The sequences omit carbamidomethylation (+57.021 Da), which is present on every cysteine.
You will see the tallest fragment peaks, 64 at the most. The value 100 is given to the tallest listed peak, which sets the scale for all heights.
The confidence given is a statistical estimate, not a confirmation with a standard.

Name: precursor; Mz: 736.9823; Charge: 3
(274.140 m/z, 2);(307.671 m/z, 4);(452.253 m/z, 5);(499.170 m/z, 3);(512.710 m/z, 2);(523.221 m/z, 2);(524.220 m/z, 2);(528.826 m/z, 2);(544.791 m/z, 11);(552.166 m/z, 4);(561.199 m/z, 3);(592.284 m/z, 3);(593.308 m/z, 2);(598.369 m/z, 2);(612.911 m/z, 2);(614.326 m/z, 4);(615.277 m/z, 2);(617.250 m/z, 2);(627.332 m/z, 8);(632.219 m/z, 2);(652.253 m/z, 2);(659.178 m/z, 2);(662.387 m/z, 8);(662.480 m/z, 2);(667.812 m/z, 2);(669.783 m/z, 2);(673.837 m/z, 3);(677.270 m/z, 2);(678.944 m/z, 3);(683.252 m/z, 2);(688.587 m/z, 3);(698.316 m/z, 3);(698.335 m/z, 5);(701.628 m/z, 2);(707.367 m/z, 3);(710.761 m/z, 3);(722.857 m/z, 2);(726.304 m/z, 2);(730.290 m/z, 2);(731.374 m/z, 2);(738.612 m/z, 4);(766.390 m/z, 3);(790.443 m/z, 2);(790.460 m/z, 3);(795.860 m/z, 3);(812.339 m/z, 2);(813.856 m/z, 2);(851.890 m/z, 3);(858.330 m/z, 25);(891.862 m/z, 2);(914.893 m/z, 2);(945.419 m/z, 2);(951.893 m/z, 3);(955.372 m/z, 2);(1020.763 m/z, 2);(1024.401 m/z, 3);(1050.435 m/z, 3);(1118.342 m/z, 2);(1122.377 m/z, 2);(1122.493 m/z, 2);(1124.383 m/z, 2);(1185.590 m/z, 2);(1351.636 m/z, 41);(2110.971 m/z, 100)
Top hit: HYSPEDEPS[Phospho]PEAQPIAAYK
Estimated confidence: 0.90
Modified residues: phosphorylation on S9
Formula: C95H138N23O36P
Calculated monoisotopic mass: 2207.9412 Da
Precursor error: -7.3 ppm
Bond coverage: 7 of 18
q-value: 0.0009
Protein match: Uncharacterized protein FLJ45252 (Q6ZSR9)
Taxon: Homo sapiens
Precursor neutral mass: 2207.925 Da
Residues the ladder does not order: H1-E7, P10-A12, P14-I15, A17-K19
Interpreted peaks:
(274.140 m/z, 2) "?";(307.671 m/z, 4) "?";(452.253 m/z, 5) "y4";(499.170 m/z, 3) "?";(512.710 m/z, 2) "b9-98^2";(523.221 m/z, 2) "?";(524.220 m/z, 2) "?";(528.826 m/z, 2) "?";(544.791 m/z, 11) "?";(552.166 m/z, 4) "?";(561.199 m/z, 3) "?";(592.284 m/z, 3) "?";(593.308 m/z, 2) "?";(598.369 m/z, 2) "?";(612.911 m/z, 2) "?";(614.326 m/z, 4) "?";(615.277 m/z, 2) "?";(617.250 m/z, 2) "?";(627.332 m/z, 8) "y12-98^2";(632.219 m/z, 2) "?";(652.253 m/z, 2) "?";(659.178 m/z, 2) "?";(662.387 m/z, 8) "y6";(662.480 m/z, 2) "?";(667.812 m/z, 2) "y12-17^2";(669.783 m/z, 2) "?";(673.837 m/z, 3) "?";(677.270 m/z, 2) "?";(678.944 m/z, 3) "?";(683.252 m/z, 2) "?";(688.587 m/z, 3) "?";(698.316 m/z, 3) "?";(698.335 m/z, 5) "?";(701.628 m/z, 2) "?";(707.367 m/z, 3) "?";(710.761 m/z, 3) "?";(722.857 m/z, 2) "?";(726.304 m/z, 2) "?";(730.290 m/z, 2) "?";(731.374 m/z, 2) "?";(738.612 m/z, 4) "?";(766.390 m/z, 3) "?";(790.443 m/z, 2) "y7";(790.460 m/z, 3) "?";(795.860 m/z, 3) "?";(812.339 m/z, 2) "?";(813.856 m/z, 2) "?";(851.890 m/z, 3) "?";(858.330 m/z, 25) "b7";(891.862 m/z, 2) "?";(914.893 m/z, 2) "b16^2";(945.419 m/z, 2) "?";(951.893 m/z, 3) "?";(955.372 m/z, 2) "b8";(1020.763 m/z, 2) "?";(1024.401 m/z, 3) "b9-98";(1050.435 m/z, 3) "?";(1118.342 m/z, 2) "?";(1122.377 m/z, 2) "b9";(1122.493 m/z, 2) "?";(1124.383 m/z, 2) "?";(1185.590 m/z, 2) "?";(1351.636 m/z, 41) "y12";(2110.971 m/z, 100) "?"

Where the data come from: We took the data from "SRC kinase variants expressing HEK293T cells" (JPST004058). Sample source (organism): Homo sapiens. The sample: strain: HEK293T; material: cell lysate; extract: TiO2 phosphopeptide enrichment. Proteins were proteolysed with trypsin.